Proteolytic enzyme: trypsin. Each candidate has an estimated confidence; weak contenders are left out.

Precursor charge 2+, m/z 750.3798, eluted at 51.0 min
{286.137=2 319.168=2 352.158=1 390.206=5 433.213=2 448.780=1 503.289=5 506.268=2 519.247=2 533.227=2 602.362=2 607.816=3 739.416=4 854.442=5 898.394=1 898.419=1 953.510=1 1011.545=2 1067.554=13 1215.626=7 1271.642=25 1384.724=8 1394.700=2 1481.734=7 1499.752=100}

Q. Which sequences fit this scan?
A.
#1 DIGFGGVDHVLASGR, 0.99

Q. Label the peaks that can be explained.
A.
- 1499.752: prec
- 1271.642: y13
- 1067.554: y11
- 1384.724: y14
- 503.289: y5
- 390.206: y4
- 854.442: y8
- 739.416: y7
- 607.816: y12++
- 319.168: y3
- 602.362: y6
- 433.213: b4
- 286.137: b3
- 352.158: int(VDH)
- 953.510: y9
- 898.394: b9